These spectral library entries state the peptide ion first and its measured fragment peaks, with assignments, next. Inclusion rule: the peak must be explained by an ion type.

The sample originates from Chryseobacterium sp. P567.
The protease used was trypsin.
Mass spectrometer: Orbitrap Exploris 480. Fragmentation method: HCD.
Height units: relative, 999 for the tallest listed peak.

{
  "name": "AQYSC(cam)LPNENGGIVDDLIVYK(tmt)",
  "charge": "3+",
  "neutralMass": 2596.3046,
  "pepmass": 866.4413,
  "mz_values": [133.043,136.076,171.113,183.076,200.103,212.103,230.170,330.130,341.146,344.143,361.152,363.167,376.276,455.189,539.339,638.408,695.319,705.303,723.313,751.491,864.575,979.604,1094.630,1193.702,1291.542],
  "intensity_values": [44,956,52,50,193,58,280,111,67,44,38,57,566,47,999,996,37,48,104,355,63,42,100,61,51],
  "ion": ["immonium C(cam)","immonium Y","int. GI","b2-17","b2","int. PN","tag ion","int. VDD","int. PNE","int. DDL","int. SC(cam)L","b3","y1","int. PNEN","y2","y3","a6","b6-18","b6","y4","y5","y6","y7","y8","b12"]
}
Conf.: confident, 99%

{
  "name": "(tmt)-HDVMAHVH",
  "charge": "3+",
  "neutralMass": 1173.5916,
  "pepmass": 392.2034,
  "mz_values": [110.071,138.066,156.077,181.108,184.118,196.605,209.103,230.170,232.124,237.134,241.631,255.145,291.166,308.172,339.234,340.144,367.229,374.190,439.212,463.241,482.256,553.329,581.324,594.281,712.363,755.406,783.400],
  "intensity_values": [999,15,385,29,156,30,130,182,17,107,224,130,65,110,43,216,214,15,73,78,556,23,156,54,100,21,125],
  "ion": ["immonium H","y1-18","y1","int. AH-28","b1^2+","y3^2+","int. AH","tag ion","y4^2+","y2-18","b2^2+","y2","b3^2+","int. AHV","a1","int. MAH","b1","y3-18","int. VMAH","y4","b2","a3","b3","y5","b4","a5","b5"]
}
Conf.: confident, 99%